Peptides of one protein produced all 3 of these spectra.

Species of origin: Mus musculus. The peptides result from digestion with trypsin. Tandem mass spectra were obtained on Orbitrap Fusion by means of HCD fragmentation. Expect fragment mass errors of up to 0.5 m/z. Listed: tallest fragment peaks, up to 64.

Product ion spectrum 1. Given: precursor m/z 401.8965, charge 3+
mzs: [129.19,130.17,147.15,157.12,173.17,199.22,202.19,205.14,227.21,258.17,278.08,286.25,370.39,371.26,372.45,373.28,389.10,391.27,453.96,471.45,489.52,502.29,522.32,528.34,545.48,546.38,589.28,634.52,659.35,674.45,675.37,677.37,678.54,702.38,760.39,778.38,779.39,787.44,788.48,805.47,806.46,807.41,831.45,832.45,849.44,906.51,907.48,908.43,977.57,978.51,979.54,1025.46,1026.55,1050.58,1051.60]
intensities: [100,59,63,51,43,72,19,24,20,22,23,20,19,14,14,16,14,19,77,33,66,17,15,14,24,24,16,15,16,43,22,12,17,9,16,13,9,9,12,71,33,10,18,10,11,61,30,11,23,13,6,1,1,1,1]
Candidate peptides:
1. ILATMERLEK | near certain, 99%
Peak labels:
y(1)-H2O+ 129.19
y(1)+ 147.15
a(2)+ 199.22
b(2)+ 227.21
y(2)-H2O+ 258.17
y(7)++ 453.96
y(8)++ 489.52
y(4)-NH3+ 528.34
y(4)+ 545.48
b(6)+ 659.35
y(5)+ 674.45
y(5)+ iso1 675.37
y(6)-H2O+ or a(7)+ 787.44
y(6)-NH3+ 788.48
y(6)+ 805.47
y(6)+ iso1 806.46
y(7)+ 906.51
y(7)+ iso1 907.48
y(8)+ 977.57
y(8)+ iso1 978.51

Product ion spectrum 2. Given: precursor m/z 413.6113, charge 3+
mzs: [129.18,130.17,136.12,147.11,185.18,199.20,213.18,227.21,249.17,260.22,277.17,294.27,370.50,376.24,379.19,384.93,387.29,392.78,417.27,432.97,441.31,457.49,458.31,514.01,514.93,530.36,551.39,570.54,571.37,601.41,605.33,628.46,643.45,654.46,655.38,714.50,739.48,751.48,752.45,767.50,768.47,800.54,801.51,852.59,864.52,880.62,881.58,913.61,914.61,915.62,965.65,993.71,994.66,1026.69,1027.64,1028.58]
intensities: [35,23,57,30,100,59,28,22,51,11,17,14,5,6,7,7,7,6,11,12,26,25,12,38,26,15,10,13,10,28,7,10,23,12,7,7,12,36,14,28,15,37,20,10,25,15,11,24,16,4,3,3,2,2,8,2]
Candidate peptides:
1. VLLLADRVVIK | near certain, 99%
Peak labels:
y(1)-H2O+ 129.18
y(1)+ 147.11
a(2)+ 185.18
b(2)+ 213.18
y(2)+ 260.22
y(8)++ 457.49
y(4)+ 458.31
y(9)++ 514.01
y(10)++ 570.54
y(7)+ 800.54
y(7)+ iso1 801.51
b(8)+ 880.62
y(8)+ 913.61
y(8)+ iso1 914.61
y(9)+ 1026.69

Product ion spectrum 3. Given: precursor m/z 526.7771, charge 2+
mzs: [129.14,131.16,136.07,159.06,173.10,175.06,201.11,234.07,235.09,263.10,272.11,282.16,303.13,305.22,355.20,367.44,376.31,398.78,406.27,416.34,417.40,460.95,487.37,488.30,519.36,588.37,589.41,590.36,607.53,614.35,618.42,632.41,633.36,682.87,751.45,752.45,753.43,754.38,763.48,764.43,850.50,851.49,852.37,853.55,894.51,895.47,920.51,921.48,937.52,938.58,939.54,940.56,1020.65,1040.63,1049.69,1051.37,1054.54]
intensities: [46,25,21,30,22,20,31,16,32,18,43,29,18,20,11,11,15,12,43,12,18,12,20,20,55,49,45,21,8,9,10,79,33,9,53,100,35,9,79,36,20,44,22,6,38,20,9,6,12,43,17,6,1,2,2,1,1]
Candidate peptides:
1. GTMMLLTASK | near certain, 99%
Peak labels:
y(1)-H2O+ 129.14
a(2)+ 131.16
b(2)+ 159.06
y(2)+ 234.07
b(3)-H2O+ 272.11
y(3)+ 305.22
y(4)+ 406.27
y(5)+ 519.36
y(6)+ 632.41
y(6)+ iso1 633.36
y(7)+ 763.48
y(7)+ iso1 764.43
y(8)+ 894.51
y(8)+ iso1 895.47

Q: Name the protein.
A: Alpha-catulin (Ctnnal1, O88327).

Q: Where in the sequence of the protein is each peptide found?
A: VLLLADRVVIK (154-164), ILATMERLEK (173-182), GTMMLLTASK (233-242).

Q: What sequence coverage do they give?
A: Sequence coverage is 4% (31 of 731 residues).